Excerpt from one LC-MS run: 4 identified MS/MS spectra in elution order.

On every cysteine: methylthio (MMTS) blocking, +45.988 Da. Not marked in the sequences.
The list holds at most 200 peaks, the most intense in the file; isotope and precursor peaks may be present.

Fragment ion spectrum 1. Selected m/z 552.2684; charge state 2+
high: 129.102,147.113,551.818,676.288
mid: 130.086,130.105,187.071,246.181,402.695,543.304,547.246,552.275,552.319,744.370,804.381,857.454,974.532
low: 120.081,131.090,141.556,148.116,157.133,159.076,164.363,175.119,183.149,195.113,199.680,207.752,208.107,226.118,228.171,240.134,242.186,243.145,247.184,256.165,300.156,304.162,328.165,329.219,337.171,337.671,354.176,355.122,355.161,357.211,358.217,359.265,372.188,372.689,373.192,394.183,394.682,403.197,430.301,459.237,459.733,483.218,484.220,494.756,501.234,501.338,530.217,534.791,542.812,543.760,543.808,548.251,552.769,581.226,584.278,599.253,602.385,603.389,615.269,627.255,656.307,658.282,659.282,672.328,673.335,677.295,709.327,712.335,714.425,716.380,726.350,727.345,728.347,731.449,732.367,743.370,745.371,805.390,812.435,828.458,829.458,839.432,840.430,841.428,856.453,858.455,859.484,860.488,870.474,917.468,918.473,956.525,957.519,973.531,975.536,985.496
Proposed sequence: DALKENEER
Conf.: 99%
Could also be: n/a
Modifications: none
Bond coverage: 7 of 8
Neutral mass: 1102.522 Da
Stretches of unproven order: N6-E7
Fragment assignments: 159.076: a2; 175.119: y1; 187.071: b2; 300.156: b3; 304.162: y2; 394.183: y6-NH3^2; 394.682: y6-NH3^2 isotope; 402.695: y6^2; 403.197: y6^2 isotope; 459.237: y7^2; 494.756: y8^2; 530.217: y4-NH3; 543.760: prec-NH3^2; 547.246: y4; 548.251: y4 isotope; 658.282: y5-H2O; 659.282: y5-H2O isotope; 676.288: y5; 677.295: y5 isotope; 804.381: y6; 805.390: y6 isotope; 917.468: y7; 918.473: y7 isotope
Likely also present: KNEQTAAIVK [z=2] - 147.113: y1; 243.145: b2; 246.181: y2; 359.265: y3; 372.188: b3; 430.301: y4; 501.338: y5; 602.385: y6; 672.328: b6; 743.370: b7; 856.453: b8; 859.484: y8; 973.531: y9

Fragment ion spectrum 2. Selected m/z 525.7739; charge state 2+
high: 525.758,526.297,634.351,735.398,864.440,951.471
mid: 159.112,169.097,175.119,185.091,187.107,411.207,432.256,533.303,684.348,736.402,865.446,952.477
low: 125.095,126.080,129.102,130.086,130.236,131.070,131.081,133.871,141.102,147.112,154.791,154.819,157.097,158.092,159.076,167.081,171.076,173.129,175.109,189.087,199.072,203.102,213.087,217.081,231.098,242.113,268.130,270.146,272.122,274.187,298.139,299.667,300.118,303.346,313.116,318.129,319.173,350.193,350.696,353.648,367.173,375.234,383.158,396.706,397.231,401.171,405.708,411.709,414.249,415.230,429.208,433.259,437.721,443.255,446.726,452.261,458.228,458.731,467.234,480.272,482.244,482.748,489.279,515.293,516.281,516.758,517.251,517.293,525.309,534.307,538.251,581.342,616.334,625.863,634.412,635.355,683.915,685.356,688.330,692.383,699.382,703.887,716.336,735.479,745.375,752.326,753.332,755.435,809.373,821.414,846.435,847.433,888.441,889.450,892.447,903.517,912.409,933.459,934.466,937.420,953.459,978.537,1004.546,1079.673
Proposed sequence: VSETTTGTVR
Conf.: 99%
Could also be: n/a
Modifications: none
Bond coverage: 9 of 9
Neutral mass: 1049.533 Da
Stretches of unproven order: none
Fragment assignments: 131.081: TG-CO internal; 158.092: y1-NH3; 159.076: TG internal; 159.112: a2; 169.097: b2-H2O; 175.109: TT-CO internal; 175.119: y1; 185.091: TT-H2O internal; 187.107: b2; 189.087: SE-CO internal; 199.072: SE-H2O internal; 203.102: TT internal; 213.087: ET-H2O internal; 217.081: SE internal; 231.098: ET internal; 274.187: y2; 298.139: b3-H2O; 300.118: SET-H2O internal; 318.129: SET internal; 375.234: y3; 414.249: y4-H2O; 415.230: y4-NH3; 432.256: y4; 433.259: y4 isotope; 467.234: y9-H2O^2; 515.293: y5-H2O; 516.281: y5-NH3; 533.303: y5; 534.307: y5 isotope; 616.334: y6-H2O; 634.351: y6; 635.355: y6 isotope; 735.398: y7; 736.402: y7 isotope; 846.435: y8-H2O; 847.433: y8-H2O isotope; 864.440: y8; 865.446: y8 isotope; 933.459: y9-H2O; 934.466: y9-H2O isotope; 951.471: y9; 952.477: y9 isotope

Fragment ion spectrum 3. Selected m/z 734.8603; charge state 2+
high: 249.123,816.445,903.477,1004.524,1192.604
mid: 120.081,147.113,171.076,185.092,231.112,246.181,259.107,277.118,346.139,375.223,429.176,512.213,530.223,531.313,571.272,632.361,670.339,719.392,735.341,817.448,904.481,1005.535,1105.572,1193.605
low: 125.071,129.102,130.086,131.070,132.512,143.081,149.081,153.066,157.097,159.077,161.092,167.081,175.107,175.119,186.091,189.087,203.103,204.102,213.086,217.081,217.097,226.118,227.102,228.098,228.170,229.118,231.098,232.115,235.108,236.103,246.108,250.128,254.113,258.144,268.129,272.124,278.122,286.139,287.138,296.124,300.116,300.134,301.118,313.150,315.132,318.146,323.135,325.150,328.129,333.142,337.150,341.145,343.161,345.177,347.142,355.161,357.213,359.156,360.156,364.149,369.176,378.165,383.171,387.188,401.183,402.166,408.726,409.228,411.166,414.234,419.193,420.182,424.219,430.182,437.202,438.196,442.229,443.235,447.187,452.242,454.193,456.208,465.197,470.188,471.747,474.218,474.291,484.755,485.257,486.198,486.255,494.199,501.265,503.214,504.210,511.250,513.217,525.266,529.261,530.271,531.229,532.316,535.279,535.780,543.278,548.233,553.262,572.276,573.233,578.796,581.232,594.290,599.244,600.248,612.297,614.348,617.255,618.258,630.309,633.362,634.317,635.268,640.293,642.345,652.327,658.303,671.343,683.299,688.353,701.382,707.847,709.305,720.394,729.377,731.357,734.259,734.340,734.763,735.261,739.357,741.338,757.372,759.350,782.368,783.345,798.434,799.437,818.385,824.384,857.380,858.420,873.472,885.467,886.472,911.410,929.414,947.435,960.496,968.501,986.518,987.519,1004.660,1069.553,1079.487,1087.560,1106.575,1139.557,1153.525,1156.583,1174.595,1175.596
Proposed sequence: EFSTTSPSTGVEVK
Conf.: 99%
Could also be: n/a
Modifications: none
Bond coverage: 13 of 13
Neutral mass: 1467.706 Da
Stretches of unproven order: none
Fragment assignments: 120.081: F immonium; 129.102: y1-H2O; 130.086: y1-NH3; 147.113: y1; 157.097: GV internal; 159.077: TG internal; 161.092: ST-CO internal; 167.081: SP-H2O internal; 171.076: ST-H2O internal; 175.107: TT-CO internal; 185.092: SP internal; 189.087: ST internal; 203.103: TT internal; 217.097: FS-H2O internal; 228.098: STG-H2O internal; 228.170: y2-H2O; 229.118: VE internal; 235.108: FS internal; 246.108: STG internal; 246.181: y2; 249.123: a2; 250.128: a2 isotope; 254.113: SPS-H2O internal; 258.144: TGV internal; 259.107: b2-H2O; 268.129: TSP-H2O internal; 272.124: SPS internal; 277.118: b2; 278.122: b2 isotope; 286.139: TSP internal; 343.161: PSTG internal; 345.177: STGV internal; 346.139: b3-H2O; 347.142: b3-H2O isotope; 357.213: y3-H2O; 364.149: b3; 375.223: y3; 387.188: TTSP internal; 408.726: y8^2; 409.228: y8^2 isotope; 437.202: a4; 442.229: PSTGV internal; 443.235: PSTGV internal isotope; 447.187: b4-H2O; 452.242: y9^2; 465.197: b4; 474.291: y4; 531.313: y5; 532.316: y5 isotope; 548.233: b5-H2O; 571.272: PSTGVE internal; 572.276: PSTGVE internal isotope; 614.348: y6-H2O; 632.361: y6; 633.362: y6 isotope; 635.268: b6-H2O; 670.339: y13^2; 701.382: y7-H2O; 719.392: y7; 720.394: y7 isotope; 798.434: y8-H2O; 799.437: y8-H2O isotope; 816.445: y8; 817.448: y8 isotope; 885.467: y9-H2O; 886.472: y9-H2O isotope; 903.477: y9; 904.481: y9 isotope; 986.518: y10-H2O; 987.519: y10-H2O isotope; 1004.524: y10; 1005.535: y10 isotope; 1087.560: y11-H2O; 1105.572: y11; 1106.575: y11 isotope; 1174.595: y12-H2O; 1175.596: y12-H2O isotope; 1192.604: y12; 1193.605: y12 isotope

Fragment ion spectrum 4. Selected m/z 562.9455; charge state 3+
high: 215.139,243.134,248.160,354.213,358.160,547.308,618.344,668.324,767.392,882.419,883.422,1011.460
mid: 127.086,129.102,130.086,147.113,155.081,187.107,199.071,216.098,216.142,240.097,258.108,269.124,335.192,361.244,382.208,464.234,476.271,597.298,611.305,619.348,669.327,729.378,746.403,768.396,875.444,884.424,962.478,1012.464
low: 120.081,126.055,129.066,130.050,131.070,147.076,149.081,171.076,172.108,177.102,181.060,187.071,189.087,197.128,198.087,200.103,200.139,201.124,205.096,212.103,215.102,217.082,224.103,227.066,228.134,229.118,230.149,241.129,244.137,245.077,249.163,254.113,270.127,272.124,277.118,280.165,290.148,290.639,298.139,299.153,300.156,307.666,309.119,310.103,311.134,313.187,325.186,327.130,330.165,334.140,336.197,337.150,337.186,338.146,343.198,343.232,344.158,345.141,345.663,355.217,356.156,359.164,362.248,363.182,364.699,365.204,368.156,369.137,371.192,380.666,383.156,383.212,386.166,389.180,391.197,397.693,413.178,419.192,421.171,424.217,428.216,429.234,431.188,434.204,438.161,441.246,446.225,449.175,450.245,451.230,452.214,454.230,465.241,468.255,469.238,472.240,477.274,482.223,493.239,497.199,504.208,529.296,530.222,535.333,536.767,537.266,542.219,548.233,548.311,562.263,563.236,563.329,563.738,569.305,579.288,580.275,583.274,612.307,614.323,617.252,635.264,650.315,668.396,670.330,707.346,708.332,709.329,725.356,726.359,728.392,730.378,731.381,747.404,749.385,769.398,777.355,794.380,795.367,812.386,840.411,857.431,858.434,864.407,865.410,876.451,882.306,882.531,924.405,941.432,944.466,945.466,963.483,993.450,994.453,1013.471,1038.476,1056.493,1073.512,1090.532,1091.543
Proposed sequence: GPNISQQSEQAADLTK
Conf.: 99%
Could also be: n/a
Modifications: none
Bond coverage: 14 of 15
Neutral mass: 1685.815 Da
Stretches of unproven order: G1-P2
Fragment assignments: 127.086: a2; 129.102: y1-H2O; 130.086: y1-NH3; 147.113: y1; 155.081: b2; 230.149: y2-H2O; 241.129: a3; 248.160: y2; 249.163: y2 isotope; 258.108: AAD internal; 269.124: b3; 270.127: b3 isotope; 300.156: ADL internal; 325.186: PNI internal; 327.130: QSE-H2O internal; 330.165: DLT internal; 343.232: y3-H2O; 344.158: SQQ internal; 345.141: QSE internal; 354.213: a4; 355.217: a4 isotope; 361.244: y3; 362.248: y3 isotope; 364.699: y7-H2O^2; 365.204: y7-H2O^2 isotope; 371.192: AADL internal; 382.208: b4; 383.212: b4 isotope; 386.166: QAAD internal; 431.188: SQQS internal; 441.246: a5; 451.230: b5-H2O; 452.214: b5-NH3; 469.238: b5; 476.271: y4; 477.274: y4 isotope; 529.296: y5-H2O; 536.767: y10-H2O^2; 537.266: y10-H2O^2 isotope; 547.308: y5; 548.311: y5 isotope; 569.305: a6; 579.288: b6-H2O; 580.275: b6-NH3; 597.298: b6; 618.344: y6; 619.348: y6 isotope; 707.346: b7-H2O; 708.332: b7-NH3; 709.329: b7-NH3 isotope; 725.356: b7; 726.359: b7 isotope; 728.392: y7-H2O; 729.378: y7-NH3; 730.378: y7-NH3 isotope; 731.381: y7-NH3 2nd isotope; 746.403: y7; 747.404: y7 isotope; 794.380: b8-H2O; 795.367: b8-NH3; 812.386: b8; 857.431: y8-H2O; 858.434: y8-H2O isotope; 875.444: y8; 876.451: y8 isotope; 924.405: b9-NH3; 941.432: b9; 944.466: y9-H2O; 945.466: y9-H2O isotope; 962.478: y9; 963.483: y9 isotope; 1073.512: y10-NH3; 1090.532: y10
Likely also present: LEDVGFESTK [z=2] - 243.134: b2; 335.192: y3; 358.160: b3; 464.234: y4; 611.305: y5; 668.324: y6; 767.392: y7; 882.419: y8; 1011.460: y9

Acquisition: Sample origin: Marchantia polymorpha. Protein cleavage by trypsin. How were the spectra acquired? On Orbitrap Exploris 480, using HCD.